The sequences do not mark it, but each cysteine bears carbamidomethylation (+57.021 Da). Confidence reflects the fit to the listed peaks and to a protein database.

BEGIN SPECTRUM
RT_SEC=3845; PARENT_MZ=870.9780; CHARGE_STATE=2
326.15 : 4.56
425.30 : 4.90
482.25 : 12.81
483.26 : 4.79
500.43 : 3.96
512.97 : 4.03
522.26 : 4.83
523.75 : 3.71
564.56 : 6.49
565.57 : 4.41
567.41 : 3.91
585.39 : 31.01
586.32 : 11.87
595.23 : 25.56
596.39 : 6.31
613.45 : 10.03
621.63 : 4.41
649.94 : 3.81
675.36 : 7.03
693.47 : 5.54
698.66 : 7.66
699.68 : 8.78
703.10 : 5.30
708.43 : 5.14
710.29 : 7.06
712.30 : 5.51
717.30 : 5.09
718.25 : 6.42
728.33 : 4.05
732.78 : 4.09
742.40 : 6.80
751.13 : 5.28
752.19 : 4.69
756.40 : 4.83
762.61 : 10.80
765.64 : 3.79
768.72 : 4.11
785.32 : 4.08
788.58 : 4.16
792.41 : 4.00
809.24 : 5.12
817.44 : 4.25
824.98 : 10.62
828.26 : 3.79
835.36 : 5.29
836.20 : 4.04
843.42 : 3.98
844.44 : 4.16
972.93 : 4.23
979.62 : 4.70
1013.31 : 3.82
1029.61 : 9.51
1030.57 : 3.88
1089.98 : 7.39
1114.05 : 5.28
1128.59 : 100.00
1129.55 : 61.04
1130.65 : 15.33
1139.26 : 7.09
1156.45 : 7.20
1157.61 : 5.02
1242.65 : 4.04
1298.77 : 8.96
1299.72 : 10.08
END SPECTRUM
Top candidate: ETIVGIPGLVSGLSGGER
ID confidence: strong
Modified residues: none | Formula: C75H129N21O26 | Error: -0.2 ppm | Intensity explained: 55% | Bonds covered: 6 of 17 | Taxon: Trypanosoma cruzi | Observed mass: 1739.941 Da | Order taken from the database: E1-I3, P7-V10, G12-R18
Annotated peaks: 1128.59: y12 | 1129.55: y12 isotope | 585.39: a6 | 595.23: b6-H2O | 482.25: b5-H2O | 762.61: y8 | 613.45: b6 | 1298.77: y14 | 699.68: y15²⁺ | 675.36: y7 | 596.39: b6-H2O isotope | 425.30: b4-H2O | 483.26: b5-H2O isotope | 979.62: b10 | 326.15: b3-H2O | 844.44: y9-NH3 | 843.42: y9-H2O | 500.43: b5

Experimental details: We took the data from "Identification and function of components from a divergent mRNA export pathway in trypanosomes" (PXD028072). The specimen is from Trypanosoma cruzi Dm28c. Sample conditions: strain: Dm28c; genotype: wild type. Cleavage enzyme: trypsin. The mass spectrometer was LTQ Orbitrap XL ETD. Fragments were measured at unit resolution, so match them within 0.5 m/z.